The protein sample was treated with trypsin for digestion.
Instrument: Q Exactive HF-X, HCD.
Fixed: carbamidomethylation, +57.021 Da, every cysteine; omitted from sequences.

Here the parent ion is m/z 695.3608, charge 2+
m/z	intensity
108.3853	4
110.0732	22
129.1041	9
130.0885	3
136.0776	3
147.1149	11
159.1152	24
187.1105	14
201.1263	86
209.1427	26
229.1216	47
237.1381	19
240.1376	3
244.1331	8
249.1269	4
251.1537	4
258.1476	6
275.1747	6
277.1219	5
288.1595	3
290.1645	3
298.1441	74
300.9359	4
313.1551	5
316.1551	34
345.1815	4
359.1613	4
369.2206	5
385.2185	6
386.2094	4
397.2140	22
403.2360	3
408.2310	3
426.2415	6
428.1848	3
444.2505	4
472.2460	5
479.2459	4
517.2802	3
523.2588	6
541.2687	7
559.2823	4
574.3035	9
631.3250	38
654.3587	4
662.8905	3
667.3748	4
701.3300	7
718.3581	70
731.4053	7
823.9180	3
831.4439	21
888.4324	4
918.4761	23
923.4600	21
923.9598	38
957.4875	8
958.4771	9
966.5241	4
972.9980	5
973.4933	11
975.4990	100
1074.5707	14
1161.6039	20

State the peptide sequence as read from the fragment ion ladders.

Precursor m/z = 695.3608, charge = 2+, neutral mass = 1388.707 Da.

y series from the C-terminal end, starting value H2O + H+ (19.018):
y1 147.1149: +128.0971 = K
y2 275.1747: +128.0598 = Q
y3 403.2360: +128.0613 = Q
y4 517.2802: +114.0442 = N
y5 574.3035: +57.0233 = G
y6 631.3250: +57.0215 = G
y7 718.3581: +87.0331 = S
y8 831.4439: +113.0858 = L/I
y9 918.4761: +87.0322 = S
y10 975.4990: +57.0229 = G
y11 1074.5707: +99.0717 = V
y12 1161.6039: +87.0332 = S
What is left from the last y ion to MH+: 228.11 = possibly D + L/I, or E + V, or M + P

From the N-terminus, the b series, with one proton (1.007) as its origin:
b2 229.1216: +228.1143 = possibly D + L/I, or E + V
b3 316.1551: +87.0335 = S
b(n) 472.2460: +156.0909 = possibly R, or G + V
b(n) 559.2823: +87.0363 = S

Together the steps give <gap 228.1143>SVGSLSGGNQQK, with each open stretch written as its mass. Read L as L or I.

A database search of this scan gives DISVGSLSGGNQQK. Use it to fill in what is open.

DI accounts for the 228.1143 gap (calc. 228.111).
The whole peptide comes to 1388.690 Da, against 1388.707 measured.

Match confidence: 0.99
Ions assigned: 147.1149 -> y1 | 275.1747 -> y2 | 403.2360 -> y3 | 517.2802 -> y4 | 574.3035 -> y5 | 631.3250 -> y6 | 718.3581 -> y7 | 831.4439 -> y8 | 918.4761 -> y9 | 975.4990 -> y10 | 1074.5707 -> y11 | 1161.6039 -> y12 | 229.1216 -> b2 | 316.1551 -> b3 | 472.2460 -> b5 | 559.2823 -> b6 | 129.1041 -> y1-H2O | 130.0885 -> y1-NH3 | 258.1476 -> y2-NH3 | 386.2094 -> y3-NH3 | 701.3300 -> y7-NH3 | 957.4875 -> y10-H2O | 958.4771 -> y10-NH3 | 479.2459 -> y10-H2O^2 | 298.1441 -> b3-H2O | 397.2140 -> b4-H2O | 541.2687 -> b6-H2O | 654.3587 -> b7-H2O | 201.1263 -> a2 | 288.1595 -> a3 | 444.2505 -> a5 | 159.1152 -> int(SV-CO) | 187.1105 -> int(SV) | 244.1331 -> int(SVG) | 345.1815 -> int(GSLS)